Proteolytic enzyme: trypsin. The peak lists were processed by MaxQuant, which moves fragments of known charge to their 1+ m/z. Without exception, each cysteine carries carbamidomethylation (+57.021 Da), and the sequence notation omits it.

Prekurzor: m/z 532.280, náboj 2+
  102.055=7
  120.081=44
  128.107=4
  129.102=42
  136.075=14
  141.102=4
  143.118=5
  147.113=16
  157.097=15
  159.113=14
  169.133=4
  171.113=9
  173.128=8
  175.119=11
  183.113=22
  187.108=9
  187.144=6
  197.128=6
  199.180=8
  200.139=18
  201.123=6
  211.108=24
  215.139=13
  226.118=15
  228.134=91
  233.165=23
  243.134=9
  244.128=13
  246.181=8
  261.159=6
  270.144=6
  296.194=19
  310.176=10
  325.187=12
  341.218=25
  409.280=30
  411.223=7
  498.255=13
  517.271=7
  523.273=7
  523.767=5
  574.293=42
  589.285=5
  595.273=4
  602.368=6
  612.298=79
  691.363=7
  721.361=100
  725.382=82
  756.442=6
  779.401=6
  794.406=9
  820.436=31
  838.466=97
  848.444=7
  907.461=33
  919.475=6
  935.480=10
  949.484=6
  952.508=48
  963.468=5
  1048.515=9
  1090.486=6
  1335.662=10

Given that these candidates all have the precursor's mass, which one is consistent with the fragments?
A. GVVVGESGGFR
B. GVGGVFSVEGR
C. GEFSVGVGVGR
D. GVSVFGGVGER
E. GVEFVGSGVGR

D

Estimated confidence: firm
Annotated peaks: 102.055 = immonium E, 120.081 = immonium F, 129.102 = a2, 157.097 = b2, 175.119 = y1, 226.118 = b3-H2O, 244.128 = b3, 325.187 = b4-H2O, 517.271 = y5, 523.273 = p-H2O^2, 523.767 = p-NH3^2, 574.293 = y6, 721.361 = y7, 820.436 = y8, 907.461 = y9